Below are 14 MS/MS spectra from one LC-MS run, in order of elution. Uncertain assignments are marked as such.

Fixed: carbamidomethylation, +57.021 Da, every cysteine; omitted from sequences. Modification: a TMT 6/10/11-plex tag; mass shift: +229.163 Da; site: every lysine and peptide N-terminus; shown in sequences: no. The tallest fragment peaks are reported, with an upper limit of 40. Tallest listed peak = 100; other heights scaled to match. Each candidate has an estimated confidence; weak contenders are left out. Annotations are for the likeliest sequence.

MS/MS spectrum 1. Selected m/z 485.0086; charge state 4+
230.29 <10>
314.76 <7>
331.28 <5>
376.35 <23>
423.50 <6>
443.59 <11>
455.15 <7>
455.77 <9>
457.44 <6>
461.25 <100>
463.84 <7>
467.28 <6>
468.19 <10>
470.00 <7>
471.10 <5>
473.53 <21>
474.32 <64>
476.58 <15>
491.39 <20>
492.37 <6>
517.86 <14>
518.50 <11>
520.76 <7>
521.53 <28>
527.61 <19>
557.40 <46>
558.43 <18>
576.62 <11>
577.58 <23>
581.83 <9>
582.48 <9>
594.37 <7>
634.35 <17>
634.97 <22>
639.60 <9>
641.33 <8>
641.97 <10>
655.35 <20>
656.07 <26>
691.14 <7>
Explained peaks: 376.35 y_1 +K, 491.39 y_2 +D, 314.76 y_3(2+) +H, 520.76 y_6(2+) +D[+21.9819]QF, 577.58 y_7(2+) +L, 634.35 y_8(2+) +N, 423.50 y_8(3+), 691.14 y_9(2+) +L, 461.25 y_9(3+), 331.28 b_1 +T, 557.40 b_3 +PE, 517.86 b_7(2+), 581.83 b_8(2+) +Q, 655.35 b_9(2+) +F, 474.32 y_2-NH3, 492.37 y_2 isotope, 558.43 b_3 isotope
Top hit: TPELNLDQFHDK + a sodium ion in place of a proton (+21.982 Da) (site open)
Certainty: 90%
Source protein: Calnexin (CANX, P27824)
Residues: 171-182

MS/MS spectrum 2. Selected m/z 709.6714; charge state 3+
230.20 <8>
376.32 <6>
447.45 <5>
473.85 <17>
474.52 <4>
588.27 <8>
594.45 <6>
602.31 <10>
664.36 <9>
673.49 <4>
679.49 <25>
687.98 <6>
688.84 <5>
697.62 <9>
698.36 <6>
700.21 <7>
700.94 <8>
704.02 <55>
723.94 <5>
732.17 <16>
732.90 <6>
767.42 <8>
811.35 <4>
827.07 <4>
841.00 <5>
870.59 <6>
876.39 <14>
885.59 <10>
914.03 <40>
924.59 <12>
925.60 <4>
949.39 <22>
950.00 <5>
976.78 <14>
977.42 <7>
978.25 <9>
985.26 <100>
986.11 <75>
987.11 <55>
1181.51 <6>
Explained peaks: 376.32 y_1 +K, 447.45 y_2 +A, 594.45 y_3 +F, 811.35 y_5 +GC, 924.59 y_6 +I, 732.17 y_10(2+), 870.59 y_12(2+) +FE, 914.03 y_13(2+) +S, 664.36 b_4, 602.31 b_8(2+), 767.42 b_11(2+) +IGC, 841.00 b_12(2+) +F, 876.39 b_13(2+) +A, 704.02 prec-H2O(3+), 925.60 y_6 isotope
Top hit: ASFENNCEIGCFAK with a sodium ion in place of a proton (+21.982 Da) (unlocalised)
Certainty: 90%
Source protein: Eukaryotic translation initiation factor 6 (EIF6, P56537)
Residues: 5-18

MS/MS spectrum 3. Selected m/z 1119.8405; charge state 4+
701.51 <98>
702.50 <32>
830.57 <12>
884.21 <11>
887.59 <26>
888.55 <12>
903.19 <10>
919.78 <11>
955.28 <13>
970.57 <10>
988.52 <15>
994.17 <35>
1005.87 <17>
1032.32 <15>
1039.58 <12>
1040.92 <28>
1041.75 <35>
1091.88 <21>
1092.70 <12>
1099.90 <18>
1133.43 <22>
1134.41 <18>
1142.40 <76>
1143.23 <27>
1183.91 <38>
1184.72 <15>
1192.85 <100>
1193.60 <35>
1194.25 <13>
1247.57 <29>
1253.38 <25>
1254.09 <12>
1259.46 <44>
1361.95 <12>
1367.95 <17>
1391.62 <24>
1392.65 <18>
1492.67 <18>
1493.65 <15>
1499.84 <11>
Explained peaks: 701.51 y_4, 830.57 y_5 +E, 887.59 y_6 +G, 988.52 y_7 +T, 1391.62 y_12, 884.21 b_13(2+), 919.78 b_14(2+) +A, 955.28 b_15(2+) +A, 1005.87 b_16(2+) +T, 1091.88 b_18(2+) +AT, 1142.40 b_19(2+) +T, 1192.85 b_20(2+) +T, 970.57 y_7-H2O, 1183.91 b_20-H2O(2+), 702.50 y_4 isotope, 888.55 y_6 isotope, 1392.65 y_12 isotope
Top hit: VCEVGPKEPAAAVAATATTTPATATTASASASSTGEPEVK at M+1
Certainty: 90%
Elemental formula: C182[13C]12H323N46[15N]3O68S
Monoisotopic mass: 4474.3357 Da
Bonds covered: 12 of 39
Source protein: Forkhead box protein K1 (FOXK1, P85037)
Residues: 664-703

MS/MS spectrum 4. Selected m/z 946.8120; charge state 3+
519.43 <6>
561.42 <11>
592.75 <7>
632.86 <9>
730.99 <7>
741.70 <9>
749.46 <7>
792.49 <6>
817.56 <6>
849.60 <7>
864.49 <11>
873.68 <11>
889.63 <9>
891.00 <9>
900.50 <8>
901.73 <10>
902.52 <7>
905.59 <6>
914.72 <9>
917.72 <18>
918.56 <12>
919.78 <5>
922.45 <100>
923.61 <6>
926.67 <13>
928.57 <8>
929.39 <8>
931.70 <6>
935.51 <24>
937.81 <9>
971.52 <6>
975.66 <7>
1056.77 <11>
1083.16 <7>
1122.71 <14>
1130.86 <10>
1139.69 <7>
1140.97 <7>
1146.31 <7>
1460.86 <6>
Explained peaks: 561.42 y_3 +ANK, 889.63 y_6 +NTI, 632.86 y_9(2+) +NNF, 901.73 y_13(2+), 1140.97 y_17(2+), 900.50 b_6, 592.75 b_8(2+) +HF, 1460.86 b_10 +FE, 730.99 b_10(2+), 975.66 b_14(2+), 1083.16 b_16(2+) +NT, 1139.69 b_17(2+) +I, 1130.86 b_17-H2O(2+)
Top hit: NVN[+0.9840]NEVHFFENNNFNTIANK
Certainty: 45%
Other candidates: N[+0.9840]VNNEVHFFENNNFNTIANK - 40%; NVNN[+0.9840]EVHFFENNNFNTIANK - 15%
Source protein: Eukaryotic translation initiation factor 2A (EIF2A, Q9BY44)
Residues: 145-164

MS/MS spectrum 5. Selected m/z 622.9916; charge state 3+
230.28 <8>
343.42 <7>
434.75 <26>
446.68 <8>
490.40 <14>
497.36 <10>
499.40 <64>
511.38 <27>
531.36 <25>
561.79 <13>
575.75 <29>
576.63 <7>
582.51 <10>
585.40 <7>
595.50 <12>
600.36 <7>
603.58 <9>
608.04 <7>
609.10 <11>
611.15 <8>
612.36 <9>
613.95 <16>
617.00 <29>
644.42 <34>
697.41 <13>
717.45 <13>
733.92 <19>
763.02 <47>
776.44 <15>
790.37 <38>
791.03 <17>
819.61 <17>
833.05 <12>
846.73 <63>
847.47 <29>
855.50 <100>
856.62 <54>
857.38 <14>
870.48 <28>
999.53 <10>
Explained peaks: 717.45 y_6, 499.40 y_8(2+) +E[+21.9819]E, 612.36 y_10(2+) +PE, 697.41 y_12(2+) +GI, 763.02 y_13(2+) +M, 343.42 b_1 +I, 531.36 b_3 +MG, 644.42 b_4 +I, 870.48 b_6 +PE, 511.38 b_7(2+) +E[+21.9819], 575.75 b_8(2+) +E, 733.92 b_11(2+) +QMG, 790.37 b_12(2+) +L, 846.73 b_13(2+) +L, 490.40 y_8-H2O(2+), 617.00 prec-H2O(3+)
Top hit: IMGIPEEEQMGLLR and a sodium ion in place of a proton (+21.982 Da), position not fixed by the fragments
Certainty: 90%
Source protein: Myosin-9 (MYH9, P35579)
Residues: 328-341

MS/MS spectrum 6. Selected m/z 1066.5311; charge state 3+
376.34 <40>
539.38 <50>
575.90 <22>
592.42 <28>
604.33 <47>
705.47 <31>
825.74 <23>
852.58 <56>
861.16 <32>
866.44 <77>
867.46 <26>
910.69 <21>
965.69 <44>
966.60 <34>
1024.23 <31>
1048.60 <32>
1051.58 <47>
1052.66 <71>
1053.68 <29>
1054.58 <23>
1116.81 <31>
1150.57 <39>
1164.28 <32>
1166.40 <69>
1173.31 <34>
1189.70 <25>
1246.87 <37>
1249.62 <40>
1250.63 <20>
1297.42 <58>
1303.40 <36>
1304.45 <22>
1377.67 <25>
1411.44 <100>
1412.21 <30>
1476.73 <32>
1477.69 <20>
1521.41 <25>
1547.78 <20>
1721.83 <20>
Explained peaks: 376.34 y_1 +K, 592.42 y_3 +TD, 705.47 y_4 +L, 852.58 y_5 +F, 965.69 y_6 +L, 1052.66 y_7 +S, 1189.70 y_8 +H, 825.74 y_12(2+), 861.16 y_13(2+) +A, 910.69 y_14(2+) +V, 1024.23 y_16(2+) +VQ, 1166.40 y_19(2+) +GQV, 1297.42 y_21(2+) +FD, 604.33 b_3 +MQD, 866.44 b_5 +FD, 1051.58 b_7 +GQ, 1150.57 b_8 +V, 575.90 b_8(2+), 1249.62 b_9 +V, 1377.67 b_10 +Q, 1476.73 b_11 +V, 1547.78 b_12 +A, 1116.81 b_18(2+), 1173.31 b_19(2+) +L, 1246.87 b_20(2+) +F, 1303.40 b_21(2+) +L, 1411.44 b_23(2+) +TD, 1164.28 b_19-H2O(2+), 867.46 b_5 isotope, 966.60 y_6 isotope, 1053.68 y_7 isotope, 1250.63 b_9 isotope, 1477.69 b_11 isotope
Top hit: MQDFDGQVVQVACGQDHSLFLTDK at M+1
Certainty: 95%
Elemental formula: C133[13C]8H220N34[15N]2O44S2
Monoisotopic mass: 3195.5735 Da
Bonds covered: 15 of 23
Source protein: RCC1-like G exchanging factor-like protein (RCC1L, Q96I51)
Residues: 225-248

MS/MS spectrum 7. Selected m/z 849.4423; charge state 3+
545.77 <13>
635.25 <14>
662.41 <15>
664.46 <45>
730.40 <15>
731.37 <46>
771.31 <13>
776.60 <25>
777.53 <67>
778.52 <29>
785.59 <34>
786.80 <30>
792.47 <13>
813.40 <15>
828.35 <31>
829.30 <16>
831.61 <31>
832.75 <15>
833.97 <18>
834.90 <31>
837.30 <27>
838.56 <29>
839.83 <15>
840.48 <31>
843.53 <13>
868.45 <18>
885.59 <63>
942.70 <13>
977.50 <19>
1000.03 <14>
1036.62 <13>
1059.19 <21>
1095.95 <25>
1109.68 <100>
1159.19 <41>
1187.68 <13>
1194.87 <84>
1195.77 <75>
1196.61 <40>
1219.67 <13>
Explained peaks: none
Top hit: unidentified

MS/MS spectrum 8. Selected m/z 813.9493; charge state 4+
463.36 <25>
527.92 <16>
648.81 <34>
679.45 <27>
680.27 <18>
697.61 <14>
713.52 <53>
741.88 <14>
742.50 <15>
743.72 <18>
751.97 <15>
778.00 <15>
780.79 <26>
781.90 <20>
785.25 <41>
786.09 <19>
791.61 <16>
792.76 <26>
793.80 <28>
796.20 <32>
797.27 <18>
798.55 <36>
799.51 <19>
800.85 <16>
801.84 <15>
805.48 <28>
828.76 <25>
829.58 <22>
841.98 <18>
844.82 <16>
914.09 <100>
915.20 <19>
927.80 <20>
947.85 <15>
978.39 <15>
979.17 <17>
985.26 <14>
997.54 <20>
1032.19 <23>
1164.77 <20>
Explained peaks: 914.09 y_14(2+), 978.39 y_15(2+) +E, 697.61 b_4, 463.36 b_6(2+) +LD, 527.92 b_7(2+) +E, 648.81 b_9(2+) +EL, 713.52 b_10(2+) +E, 741.88 b_11(2+) +G, 798.55 b_12(2+) +I, 841.98 b_13(2+) +S, 679.45 b_4-H2O or y_9(2+)
Top hit: RLVVLDEELEGISPDELKDELPER at M+1
Certainty: 90%
Elemental formula: C137[13C]8H241N33[15N]2O48
Monoisotopic mass: 3250.7702 Da
Bonds covered: 8 of 23
Source protein: Glia maturation factor beta (GMFB, P60983)
Residues: 41-64

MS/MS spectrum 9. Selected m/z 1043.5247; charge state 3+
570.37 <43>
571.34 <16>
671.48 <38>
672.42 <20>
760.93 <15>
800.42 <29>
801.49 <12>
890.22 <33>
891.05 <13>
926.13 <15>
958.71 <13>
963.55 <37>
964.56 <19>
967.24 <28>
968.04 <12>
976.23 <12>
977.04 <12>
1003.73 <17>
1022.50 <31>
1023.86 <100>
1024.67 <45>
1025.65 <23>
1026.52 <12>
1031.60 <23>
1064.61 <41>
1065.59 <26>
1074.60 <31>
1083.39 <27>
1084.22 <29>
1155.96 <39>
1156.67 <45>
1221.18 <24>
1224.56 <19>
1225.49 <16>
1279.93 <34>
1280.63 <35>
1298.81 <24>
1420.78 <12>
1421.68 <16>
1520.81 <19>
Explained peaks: 570.37 y_5, 671.48 y_6 +T, 800.42 y_7 +E, 963.55 y_8 +Y, 1064.61 y_9 +T, 1224.56 b_8, 890.22 b_13(2+), 976.23 b_15(2+) +AT, 1083.39 b_17(2+) +LT, 1279.93 b_20(2+) +YET, 967.24 b_15-H2O(2+), 1420.78 b_10 or b_23(2+), 571.34 y_5 isotope, 672.42 y_6 isotope, 801.49 y_7 isotope, 964.56 y_8 isotope, 1065.59 y_9 isotope, 1225.49 b_8 isotope
Top hit: YNQPFEDTPVVQMATLTYETPQGLR at M+1
Certainty: 40%
Other candidates: YN[+0.9840]QPFEDTPVVQMATLTYETPQGLR - 35%; YNQ[+0.9840]PFEDTPVVQMATLTYETPQGLR - 10%
Source protein: Holliday junction recognition protein (HJURP, Q8NCD3)
Residues: 40-64

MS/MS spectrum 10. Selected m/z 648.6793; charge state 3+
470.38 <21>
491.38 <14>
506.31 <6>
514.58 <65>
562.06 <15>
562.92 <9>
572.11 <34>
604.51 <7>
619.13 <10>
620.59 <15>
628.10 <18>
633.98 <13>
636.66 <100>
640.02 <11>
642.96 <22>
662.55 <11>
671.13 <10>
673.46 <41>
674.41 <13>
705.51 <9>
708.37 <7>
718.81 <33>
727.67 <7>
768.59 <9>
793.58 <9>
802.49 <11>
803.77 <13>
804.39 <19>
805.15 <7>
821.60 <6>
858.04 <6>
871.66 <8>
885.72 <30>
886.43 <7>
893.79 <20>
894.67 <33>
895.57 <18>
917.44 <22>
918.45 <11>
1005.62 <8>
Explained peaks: 708.37 y_6, 821.60 y_7 +I, 1005.62 y_9 +AI, 572.11 y_10(2+) +D[+21.9819], 636.66 y_11(2+) +E, 673.46 b_5, 802.49 b_6 +E, 619.13 b_10(2+), 662.55 b_11(2+) +S, 768.59 b_13(2+) +VL, 885.72 b_15(2+) +AY, 804.39 y_7-NH3 or b_14(2+), 642.96 prec-H2O(3+), 674.41 b_5 isotope
Top hit: GLGTDEDAIISVLAYR with a sodium ion in place of a proton (+21.982 Da) (unlocalised)
Certainty: 40%
Other candidates: something else - 60%

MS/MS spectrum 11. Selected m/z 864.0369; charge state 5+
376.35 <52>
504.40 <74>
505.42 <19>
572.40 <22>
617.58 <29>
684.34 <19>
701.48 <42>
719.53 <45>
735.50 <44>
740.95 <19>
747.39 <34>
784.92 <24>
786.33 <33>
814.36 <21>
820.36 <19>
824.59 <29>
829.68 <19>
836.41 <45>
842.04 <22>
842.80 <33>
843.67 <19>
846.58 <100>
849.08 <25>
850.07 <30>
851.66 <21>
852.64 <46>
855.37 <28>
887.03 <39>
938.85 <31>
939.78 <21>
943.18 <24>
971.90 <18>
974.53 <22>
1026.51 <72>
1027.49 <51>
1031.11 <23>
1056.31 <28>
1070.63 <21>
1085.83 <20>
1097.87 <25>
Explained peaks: 376.35 y_1 +K, 504.40 y_2 +Q, 617.58 y_3 +I, 824.59 y_13(2+), 938.85 y_15(2+) +NN, 572.40 b_3 +EVN, 735.50 b_4 +Y, 1026.51 b_6 +MC, 974.53 y_6 or y_16(2+), 505.42 y_2 isotope, 1027.49 b_6 isotope
Top hit: EVNYMCPLNSDGYPDSLALANNSTLTIGTIDEIQK at M+1
Certainty: 85%
Other candidates: something else - 15%
Elemental formula: C181[13C]8H302N44[15N]2O64S2
Monoisotopic mass: 4314.1442 Da
Bonds covered: 8 of 34
Source protein: DNA damage-binding protein 1 (DDB1, Q16531)
Residues: 675-709

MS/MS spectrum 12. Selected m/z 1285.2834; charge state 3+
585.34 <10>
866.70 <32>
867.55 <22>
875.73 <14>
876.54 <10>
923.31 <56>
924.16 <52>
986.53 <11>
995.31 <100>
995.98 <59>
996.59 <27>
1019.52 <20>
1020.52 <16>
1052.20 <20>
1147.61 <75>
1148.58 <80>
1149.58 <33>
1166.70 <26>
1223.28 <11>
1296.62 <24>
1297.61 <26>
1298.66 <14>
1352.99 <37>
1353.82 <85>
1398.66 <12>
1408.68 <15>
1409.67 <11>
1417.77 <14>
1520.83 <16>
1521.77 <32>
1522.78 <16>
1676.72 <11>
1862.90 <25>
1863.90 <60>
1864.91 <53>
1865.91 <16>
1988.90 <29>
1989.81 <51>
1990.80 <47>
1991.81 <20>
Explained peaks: 923.31 y_7, 1296.62 y_10 +PLY, 1988.90 y_16, 995.31 y_16(2+), 1352.99 y_22(2+), 1019.52 b_7, 1147.61 b_8 +Q, 1520.83 b_11 +PYI, 875.73 b_13(2+) +QT, 1862.90 b_14 +L, 1020.52 b_7 isotope
Top hit: ASPNSFWQPYIQTLPSEYDTPLYFEEDEVR at M+3
Certainty: 50%
Other candidates: ASPN[+0.9840]SFWQPYIQTLPSEYDTPLYFEEDEVR at M+2 - 5%; something else - 45%

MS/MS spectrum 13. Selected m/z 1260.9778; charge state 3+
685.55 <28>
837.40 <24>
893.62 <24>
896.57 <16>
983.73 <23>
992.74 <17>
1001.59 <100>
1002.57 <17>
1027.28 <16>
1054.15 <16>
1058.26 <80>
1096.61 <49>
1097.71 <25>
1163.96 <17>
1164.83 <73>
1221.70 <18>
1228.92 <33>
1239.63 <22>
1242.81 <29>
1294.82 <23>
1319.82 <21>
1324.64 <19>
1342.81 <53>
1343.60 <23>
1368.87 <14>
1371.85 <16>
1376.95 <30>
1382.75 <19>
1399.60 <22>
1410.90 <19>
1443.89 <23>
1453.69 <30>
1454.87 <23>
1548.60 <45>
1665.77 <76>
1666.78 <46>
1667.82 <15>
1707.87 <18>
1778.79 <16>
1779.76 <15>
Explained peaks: 896.57 y_7, 983.73 y_8 +S, 1096.61 y_9 +I, 1324.64 y_11 +ID, 1453.69 y_12 +E, 1665.77 y_14 +PD, 1778.79 y_15 +L, 1376.95 y_23(2+), 1548.60 y_26(2+) +VQD, 685.55 b_4, 837.40 b_12(2+), 893.62 b_13(2+) +I, 1001.59 b_15(2+) +SE, 1058.26 b_16(2+) +L, 1163.96 b_18(2+) +PD, 1228.92 b_19(2+) +E, 1342.81 b_21(2+) +ID, 1399.60 b_22(2+) +I, 992.74 b_15-H2O(2+), 1097.71 y_9 isotope, 1454.87 y_12 isotope, 1666.78 y_14 isotope, 1779.76 y_15 isotope
Top hit: ILNDVQDRFEVNISELPDEIDISSYIEQTR at M+1
Certainty: 90%
Elemental formula: C162[13C]4H264N41[15N]O58
Monoisotopic mass: 3778.9104 Da
Bonds covered: 11 of 29
Source protein: Spliceosome RNA helicase DDX39B (DDX39B, Q13838)
Residues: 399-428

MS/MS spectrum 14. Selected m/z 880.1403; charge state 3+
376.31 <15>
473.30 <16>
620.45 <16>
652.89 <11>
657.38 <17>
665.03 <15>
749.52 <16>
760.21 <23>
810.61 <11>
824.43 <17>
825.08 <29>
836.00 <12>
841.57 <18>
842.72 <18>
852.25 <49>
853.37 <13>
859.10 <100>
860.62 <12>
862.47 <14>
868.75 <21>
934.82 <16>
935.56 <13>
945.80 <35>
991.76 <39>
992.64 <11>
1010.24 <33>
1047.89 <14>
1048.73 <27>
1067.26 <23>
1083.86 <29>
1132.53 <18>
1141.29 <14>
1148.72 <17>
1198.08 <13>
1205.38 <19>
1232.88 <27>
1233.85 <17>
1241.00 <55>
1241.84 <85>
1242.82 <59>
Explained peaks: 376.31 y_1 +K, 620.45 y_3 +LM, 749.52 y_4 +E, 665.03 y_9(2+), 1083.86 y_17(2+), 473.30 b_2 +NE, 657.38 b_4 +AL, 841.57 b_6 +IA, 760.21 b_12(2+), 945.80 b_15(2+) +ELE, 1010.24 b_16(2+) +E, 1132.53 b_18(2+) +LM, 860.62 y_5-H2O, 824.43 b_13(2+) or b_6-NH3, 991.76 y_15(2+) or y_6
Top hit: NEALIALLNEGEELEELMK, carrying a sodium ion in place of a proton (+21.982 Da) at an undetermined site
Certainty: 90%
Source protein: Plastin-1 (PLS1, Q14651)
Residues: 247-265

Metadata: The material is from Homo sapiens. Cleavage enzyme: trypsin. These are CID spectra acquired on Orbitrap Fusion Lumos. The fragment scans are low resolution (about ±0.5 m/z).